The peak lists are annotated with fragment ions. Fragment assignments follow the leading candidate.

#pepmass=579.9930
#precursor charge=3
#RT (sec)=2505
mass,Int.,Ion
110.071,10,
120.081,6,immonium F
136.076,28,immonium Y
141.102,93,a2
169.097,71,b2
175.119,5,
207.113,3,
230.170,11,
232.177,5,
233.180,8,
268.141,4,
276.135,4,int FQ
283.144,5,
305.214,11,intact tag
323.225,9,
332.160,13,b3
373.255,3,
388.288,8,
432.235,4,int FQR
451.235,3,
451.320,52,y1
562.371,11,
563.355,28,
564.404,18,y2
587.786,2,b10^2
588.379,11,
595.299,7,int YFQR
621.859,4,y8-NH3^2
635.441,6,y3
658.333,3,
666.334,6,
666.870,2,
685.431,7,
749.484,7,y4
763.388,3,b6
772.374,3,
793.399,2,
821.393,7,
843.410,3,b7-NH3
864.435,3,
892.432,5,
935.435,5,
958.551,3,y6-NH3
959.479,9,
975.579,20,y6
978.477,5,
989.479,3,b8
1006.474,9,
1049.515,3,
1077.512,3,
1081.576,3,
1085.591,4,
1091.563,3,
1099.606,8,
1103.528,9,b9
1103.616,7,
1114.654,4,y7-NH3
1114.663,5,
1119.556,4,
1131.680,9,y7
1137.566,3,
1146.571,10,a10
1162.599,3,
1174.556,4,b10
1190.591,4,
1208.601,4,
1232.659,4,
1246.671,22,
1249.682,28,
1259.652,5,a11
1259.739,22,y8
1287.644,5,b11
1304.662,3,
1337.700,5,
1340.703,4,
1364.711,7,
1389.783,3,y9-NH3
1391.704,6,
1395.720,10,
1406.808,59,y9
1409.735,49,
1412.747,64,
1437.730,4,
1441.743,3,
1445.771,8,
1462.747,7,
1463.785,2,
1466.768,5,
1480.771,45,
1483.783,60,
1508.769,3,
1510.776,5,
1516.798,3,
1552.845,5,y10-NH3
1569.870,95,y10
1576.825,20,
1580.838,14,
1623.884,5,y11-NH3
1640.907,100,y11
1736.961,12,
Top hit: PAYFQRPENALK(+304.21) [99%]
PTMs: a TMTpro tag on K12 | Theoretical neutral mass: 1736.9534 Da | Matched intensity: 52% | Bond coverage: 10 of 11 | Source protein: Eukaryotic translation initiation factor 3 subunit A (Eif3a, Q1JU68) | Protein positions: 2-13 | Protein's organism: Rattus norvegicus | Measured neutral mass: 1736.957 Da

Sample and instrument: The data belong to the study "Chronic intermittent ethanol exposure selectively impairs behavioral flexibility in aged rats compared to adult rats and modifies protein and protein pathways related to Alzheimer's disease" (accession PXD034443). Material from Rattus norvegicus was analysed. Experimental condition: material: hippocampus; time: aged (70 weeks old at start); tmt mix: ethanol gavage and water gavage rats; fraction: 2. Proteins were cut into peptides with trypsin. What were the spectra measured on? Q Exactive HF.